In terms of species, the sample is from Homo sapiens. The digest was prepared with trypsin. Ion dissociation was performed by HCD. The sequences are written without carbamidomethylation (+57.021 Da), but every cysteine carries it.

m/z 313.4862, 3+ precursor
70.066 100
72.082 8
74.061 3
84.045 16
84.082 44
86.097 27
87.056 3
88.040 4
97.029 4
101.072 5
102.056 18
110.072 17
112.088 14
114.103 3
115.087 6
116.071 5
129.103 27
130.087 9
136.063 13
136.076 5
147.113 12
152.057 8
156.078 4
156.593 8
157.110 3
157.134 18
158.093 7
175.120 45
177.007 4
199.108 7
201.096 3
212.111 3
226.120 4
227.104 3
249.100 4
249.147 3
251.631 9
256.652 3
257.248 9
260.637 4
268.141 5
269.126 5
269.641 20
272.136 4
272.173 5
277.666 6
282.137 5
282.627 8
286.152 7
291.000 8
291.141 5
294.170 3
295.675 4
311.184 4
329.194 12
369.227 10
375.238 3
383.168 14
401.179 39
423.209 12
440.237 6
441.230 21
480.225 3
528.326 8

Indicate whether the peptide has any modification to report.
No modification to report.

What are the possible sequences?
ERDPEHR
Certainty: 95%

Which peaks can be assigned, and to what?
| m/z | ion |
|---|---|
| 70.066 | imm(P) |
| 175.120 | y1 |
| 401.179 | b3 |
| 269.641 | y4 2+ |
| 102.056 | a1 |
| 110.072 | imm(H) |
| 84.045 | imm(E-H2O) |
| 383.168 | b3-H2O |
| 112.088 | imm(R-NH3) |
| 423.209 | y3-H2O |
| 156.593 | y2 2+ |
| 199.108 | int PE-CO |
| 286.152 | b2 |
| 158.093 | y1-NH3 |
| 269.126 | b2-NH3 |
| 268.141 | b2-H2O |
| 272.136 | int RD |
| 260.637 | y4-H2O 2+ |
| 88.040 | imm(D) |
| 294.170 | y2-H2O |
| 212.111 | y3-H2O 2+ |
| 157.110 | y1-H2O |
| 227.104 | int PE |
| 480.225 | b4-H2O |

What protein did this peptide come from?
Vitamin K epoxide reductase complex subunit 1-like protein 1 (VKORC1L1, Q8N0U8), residues 41 to 47.

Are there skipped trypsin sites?
Yes, 1: after R2.

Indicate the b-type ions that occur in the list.
b2 and b3.